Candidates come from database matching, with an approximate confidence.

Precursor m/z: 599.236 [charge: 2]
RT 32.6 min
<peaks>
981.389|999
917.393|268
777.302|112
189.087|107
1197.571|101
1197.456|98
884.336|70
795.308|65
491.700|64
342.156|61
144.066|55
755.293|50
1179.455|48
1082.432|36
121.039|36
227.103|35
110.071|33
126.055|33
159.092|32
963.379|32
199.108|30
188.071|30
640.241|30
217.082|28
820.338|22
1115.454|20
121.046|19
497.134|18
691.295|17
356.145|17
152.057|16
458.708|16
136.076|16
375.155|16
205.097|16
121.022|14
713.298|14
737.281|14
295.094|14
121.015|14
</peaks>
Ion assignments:
110.071,immonium H
159.092,immonium W
189.087,a2
199.108,int. TP
205.097,y1
217.082,b2
227.103,int. PE
342.156,y2
356.145,int. PEE
640.241,int. PEEM(ox)H
691.295,y5-CH4SO
737.281,y5-H2O
755.293,y5
777.302,int. PEEM(ox)HH
820.338,y6-CH4SO
884.336,y6
917.393,y7-CH4SO
963.379,y7-H2O
981.389,y7
1082.432,y8
1197.456,p
Peptide: DTPEEM(ox)HHW
Probability correct: 99%
Modifications: oxidation on M6 | Theoretical neutral mass: 1196.4557 Da | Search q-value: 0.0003 | Organism: Homo sapiens | Observed mass: 1196.457 Da

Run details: Source species: Homo sapiens. Sample details: material: primary tumor tissue (large intestine); clinical group: colorectal adenocarcinoma; extract: HLA class I peptides (W6/32 immunoprecipitation). Sample preparation did not include digestion with a protease. Acquisition was done on Orbitrap Ascend.